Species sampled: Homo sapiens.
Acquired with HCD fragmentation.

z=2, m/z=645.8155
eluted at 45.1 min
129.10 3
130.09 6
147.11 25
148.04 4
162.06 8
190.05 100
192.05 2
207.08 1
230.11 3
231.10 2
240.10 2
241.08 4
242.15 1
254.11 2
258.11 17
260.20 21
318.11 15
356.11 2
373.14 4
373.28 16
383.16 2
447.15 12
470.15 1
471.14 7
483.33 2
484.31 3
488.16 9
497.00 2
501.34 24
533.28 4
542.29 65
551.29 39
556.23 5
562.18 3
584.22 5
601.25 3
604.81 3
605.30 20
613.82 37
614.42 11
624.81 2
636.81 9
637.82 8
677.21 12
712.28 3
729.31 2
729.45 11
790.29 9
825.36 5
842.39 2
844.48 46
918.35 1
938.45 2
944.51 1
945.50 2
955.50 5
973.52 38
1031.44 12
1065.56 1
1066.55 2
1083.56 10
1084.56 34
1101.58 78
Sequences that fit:
1) [Acetyl]-M[Oxidation]QEDDIQLLK - 99%
Mods: acetylation on the N-terminus and oxidation on M1
Error: -0.7 ppm
Matched intensity: 88%
Cleavages seen: 9 of 9
Organism: Homo sapiens
Neutral mass: 1289.616 Da
Assigned peaks:
147.11  y1
260.20  y2
373.28  y3
501.34  y4
614.42  y5
729.45  y6
844.48  y7
973.52  y8
1101.58  y9
551.29  y9²⁺
190.05  b1
318.11  b2
447.15  b3
562.18  b4
677.21  b5
790.29  b6
918.35  b7
1031.44  b8
129.10  y1-H2O
130.09  y1-NH3
483.33  y4-H2O
484.31  y4-NH3
955.50  y8-H2O
1083.56  y9-H2O
1084.56  y9-NH3
542.29  y9-H2O²⁺
254.11  b2-CH4SO
383.16  b3-CH4SO
162.06  a1
613.82  precursor-CH4SO²⁺
636.81  precursor-H2O²⁺
230.11  internal-QE-CO
240.10  internal-QE-H2O
242.15  internal-IQ
258.11  internal-QE
373.14  internal-QED
488.16  internal-QEDD